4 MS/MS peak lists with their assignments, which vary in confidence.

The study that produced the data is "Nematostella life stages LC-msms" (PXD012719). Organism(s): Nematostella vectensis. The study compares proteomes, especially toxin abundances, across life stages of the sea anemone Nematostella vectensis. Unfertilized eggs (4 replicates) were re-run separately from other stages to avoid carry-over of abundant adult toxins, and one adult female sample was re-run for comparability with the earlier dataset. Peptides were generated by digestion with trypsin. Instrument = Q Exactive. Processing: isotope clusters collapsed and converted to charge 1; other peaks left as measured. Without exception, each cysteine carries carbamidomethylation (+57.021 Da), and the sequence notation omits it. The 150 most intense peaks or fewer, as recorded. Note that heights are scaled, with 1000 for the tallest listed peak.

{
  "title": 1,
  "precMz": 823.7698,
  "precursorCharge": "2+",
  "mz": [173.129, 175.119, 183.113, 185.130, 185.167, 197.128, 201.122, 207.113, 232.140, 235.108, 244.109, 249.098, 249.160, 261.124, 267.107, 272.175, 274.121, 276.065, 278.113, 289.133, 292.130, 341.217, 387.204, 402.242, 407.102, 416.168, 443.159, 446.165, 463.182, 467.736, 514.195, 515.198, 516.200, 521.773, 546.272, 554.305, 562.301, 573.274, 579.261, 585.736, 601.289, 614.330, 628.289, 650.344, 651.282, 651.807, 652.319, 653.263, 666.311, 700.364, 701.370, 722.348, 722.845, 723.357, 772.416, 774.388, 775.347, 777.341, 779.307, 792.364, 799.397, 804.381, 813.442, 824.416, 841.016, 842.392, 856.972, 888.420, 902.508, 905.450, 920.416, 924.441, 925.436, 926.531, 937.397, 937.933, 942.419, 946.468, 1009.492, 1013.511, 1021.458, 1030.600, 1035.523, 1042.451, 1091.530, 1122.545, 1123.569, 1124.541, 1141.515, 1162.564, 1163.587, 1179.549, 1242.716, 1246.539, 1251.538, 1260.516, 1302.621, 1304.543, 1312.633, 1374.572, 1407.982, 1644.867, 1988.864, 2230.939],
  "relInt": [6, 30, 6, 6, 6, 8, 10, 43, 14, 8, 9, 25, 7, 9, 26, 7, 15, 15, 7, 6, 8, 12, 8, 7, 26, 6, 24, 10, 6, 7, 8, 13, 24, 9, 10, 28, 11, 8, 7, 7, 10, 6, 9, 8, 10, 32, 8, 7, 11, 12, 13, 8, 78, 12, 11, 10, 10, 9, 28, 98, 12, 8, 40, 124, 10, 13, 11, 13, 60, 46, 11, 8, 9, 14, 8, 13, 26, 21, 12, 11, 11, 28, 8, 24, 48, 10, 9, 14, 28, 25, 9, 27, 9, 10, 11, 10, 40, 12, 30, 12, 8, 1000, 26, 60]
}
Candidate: no confident match

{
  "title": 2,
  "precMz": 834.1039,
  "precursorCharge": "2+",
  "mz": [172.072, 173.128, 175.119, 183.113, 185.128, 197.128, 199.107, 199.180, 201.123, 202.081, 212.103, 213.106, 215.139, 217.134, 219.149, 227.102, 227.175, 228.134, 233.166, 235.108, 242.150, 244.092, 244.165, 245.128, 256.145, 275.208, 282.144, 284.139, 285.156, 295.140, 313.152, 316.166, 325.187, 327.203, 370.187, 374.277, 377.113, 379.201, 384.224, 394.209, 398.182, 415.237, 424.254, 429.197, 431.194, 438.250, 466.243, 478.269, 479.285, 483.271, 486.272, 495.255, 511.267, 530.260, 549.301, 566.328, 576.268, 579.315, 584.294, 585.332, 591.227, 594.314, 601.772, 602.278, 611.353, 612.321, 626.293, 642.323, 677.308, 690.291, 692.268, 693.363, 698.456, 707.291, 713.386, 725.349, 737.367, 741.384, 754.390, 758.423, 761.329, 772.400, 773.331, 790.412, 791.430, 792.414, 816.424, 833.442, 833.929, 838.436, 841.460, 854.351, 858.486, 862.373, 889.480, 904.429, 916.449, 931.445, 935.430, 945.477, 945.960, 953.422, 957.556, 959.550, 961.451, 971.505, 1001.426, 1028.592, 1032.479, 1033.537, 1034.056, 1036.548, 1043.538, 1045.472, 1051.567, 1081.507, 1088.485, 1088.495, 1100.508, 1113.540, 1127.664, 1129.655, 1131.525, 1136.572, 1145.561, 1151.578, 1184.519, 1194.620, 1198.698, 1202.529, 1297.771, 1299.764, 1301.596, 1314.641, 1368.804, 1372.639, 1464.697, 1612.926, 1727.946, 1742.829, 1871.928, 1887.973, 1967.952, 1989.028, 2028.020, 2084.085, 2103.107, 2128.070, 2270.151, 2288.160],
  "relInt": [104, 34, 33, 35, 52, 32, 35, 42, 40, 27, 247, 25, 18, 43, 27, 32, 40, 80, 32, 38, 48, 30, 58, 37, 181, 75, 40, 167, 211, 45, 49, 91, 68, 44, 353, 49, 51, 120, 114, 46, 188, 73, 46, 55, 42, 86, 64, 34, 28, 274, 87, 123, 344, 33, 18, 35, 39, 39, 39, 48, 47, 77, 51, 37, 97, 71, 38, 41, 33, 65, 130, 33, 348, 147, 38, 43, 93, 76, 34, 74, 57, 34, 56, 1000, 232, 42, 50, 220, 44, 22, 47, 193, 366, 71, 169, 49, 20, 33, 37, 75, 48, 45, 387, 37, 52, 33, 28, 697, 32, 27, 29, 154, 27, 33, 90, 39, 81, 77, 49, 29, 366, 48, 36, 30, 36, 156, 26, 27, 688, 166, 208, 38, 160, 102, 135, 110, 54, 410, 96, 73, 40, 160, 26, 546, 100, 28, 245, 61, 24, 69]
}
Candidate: none found

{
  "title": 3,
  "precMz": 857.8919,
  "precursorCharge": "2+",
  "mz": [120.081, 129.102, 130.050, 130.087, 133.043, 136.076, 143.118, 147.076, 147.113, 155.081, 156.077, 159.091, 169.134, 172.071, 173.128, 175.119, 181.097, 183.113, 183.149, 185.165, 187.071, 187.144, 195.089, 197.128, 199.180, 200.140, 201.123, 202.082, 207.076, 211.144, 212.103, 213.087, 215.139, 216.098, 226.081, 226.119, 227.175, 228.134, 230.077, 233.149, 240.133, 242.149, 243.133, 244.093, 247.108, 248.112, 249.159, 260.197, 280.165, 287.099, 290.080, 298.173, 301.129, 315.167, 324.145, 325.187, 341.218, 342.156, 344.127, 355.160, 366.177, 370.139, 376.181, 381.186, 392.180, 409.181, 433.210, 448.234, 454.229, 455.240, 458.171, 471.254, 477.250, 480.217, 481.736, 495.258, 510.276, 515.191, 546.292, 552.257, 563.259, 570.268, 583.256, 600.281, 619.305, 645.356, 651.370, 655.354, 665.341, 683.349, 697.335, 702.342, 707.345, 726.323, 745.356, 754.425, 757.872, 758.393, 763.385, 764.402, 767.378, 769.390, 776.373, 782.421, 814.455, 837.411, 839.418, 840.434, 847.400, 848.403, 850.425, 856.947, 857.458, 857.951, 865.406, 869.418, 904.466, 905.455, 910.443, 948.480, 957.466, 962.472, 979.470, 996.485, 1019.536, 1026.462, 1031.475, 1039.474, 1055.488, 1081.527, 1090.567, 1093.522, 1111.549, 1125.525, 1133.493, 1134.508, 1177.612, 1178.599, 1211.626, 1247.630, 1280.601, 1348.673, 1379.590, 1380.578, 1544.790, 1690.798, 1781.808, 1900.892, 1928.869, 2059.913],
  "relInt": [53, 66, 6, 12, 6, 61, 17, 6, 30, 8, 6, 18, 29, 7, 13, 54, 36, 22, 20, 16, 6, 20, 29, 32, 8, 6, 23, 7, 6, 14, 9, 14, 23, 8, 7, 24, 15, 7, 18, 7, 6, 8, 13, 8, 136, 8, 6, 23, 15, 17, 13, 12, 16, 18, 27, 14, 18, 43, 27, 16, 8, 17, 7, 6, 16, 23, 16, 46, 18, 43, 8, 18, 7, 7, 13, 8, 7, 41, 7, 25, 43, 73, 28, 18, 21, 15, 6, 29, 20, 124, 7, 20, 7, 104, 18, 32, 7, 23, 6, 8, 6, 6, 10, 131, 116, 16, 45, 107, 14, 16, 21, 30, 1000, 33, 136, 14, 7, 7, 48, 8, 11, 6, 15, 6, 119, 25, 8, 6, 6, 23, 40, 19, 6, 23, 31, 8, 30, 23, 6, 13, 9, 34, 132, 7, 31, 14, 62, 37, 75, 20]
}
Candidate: unknown

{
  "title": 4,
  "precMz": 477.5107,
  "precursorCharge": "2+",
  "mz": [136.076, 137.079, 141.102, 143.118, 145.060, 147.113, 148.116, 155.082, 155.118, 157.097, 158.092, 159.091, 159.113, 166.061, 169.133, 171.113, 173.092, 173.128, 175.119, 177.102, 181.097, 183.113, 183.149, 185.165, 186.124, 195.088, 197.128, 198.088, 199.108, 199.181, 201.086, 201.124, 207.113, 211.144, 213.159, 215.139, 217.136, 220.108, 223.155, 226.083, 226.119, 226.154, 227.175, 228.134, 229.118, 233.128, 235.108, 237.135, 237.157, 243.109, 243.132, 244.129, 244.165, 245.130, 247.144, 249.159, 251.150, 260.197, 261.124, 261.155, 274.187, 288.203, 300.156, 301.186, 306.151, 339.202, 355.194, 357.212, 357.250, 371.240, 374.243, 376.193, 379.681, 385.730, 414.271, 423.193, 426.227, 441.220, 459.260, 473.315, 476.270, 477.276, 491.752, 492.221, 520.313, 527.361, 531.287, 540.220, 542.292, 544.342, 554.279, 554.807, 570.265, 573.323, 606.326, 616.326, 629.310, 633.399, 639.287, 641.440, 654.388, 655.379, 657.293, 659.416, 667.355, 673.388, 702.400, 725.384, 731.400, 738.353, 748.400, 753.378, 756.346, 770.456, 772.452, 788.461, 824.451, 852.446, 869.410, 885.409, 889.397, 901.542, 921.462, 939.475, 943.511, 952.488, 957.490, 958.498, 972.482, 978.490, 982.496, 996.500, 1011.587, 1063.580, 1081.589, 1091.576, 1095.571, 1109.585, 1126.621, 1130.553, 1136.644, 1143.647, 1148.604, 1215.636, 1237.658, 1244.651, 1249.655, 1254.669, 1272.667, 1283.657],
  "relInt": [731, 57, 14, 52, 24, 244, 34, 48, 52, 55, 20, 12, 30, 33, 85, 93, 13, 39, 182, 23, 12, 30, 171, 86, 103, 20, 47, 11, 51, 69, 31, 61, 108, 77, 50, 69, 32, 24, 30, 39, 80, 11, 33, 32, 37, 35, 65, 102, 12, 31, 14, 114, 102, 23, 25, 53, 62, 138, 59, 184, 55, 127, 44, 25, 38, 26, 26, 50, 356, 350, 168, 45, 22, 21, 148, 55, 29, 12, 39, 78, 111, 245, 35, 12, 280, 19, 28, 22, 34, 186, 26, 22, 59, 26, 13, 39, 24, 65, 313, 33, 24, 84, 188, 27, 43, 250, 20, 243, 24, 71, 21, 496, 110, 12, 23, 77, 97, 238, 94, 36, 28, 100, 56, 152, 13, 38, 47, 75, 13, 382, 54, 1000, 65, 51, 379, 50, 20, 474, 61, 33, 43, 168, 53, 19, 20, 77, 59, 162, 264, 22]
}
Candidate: none found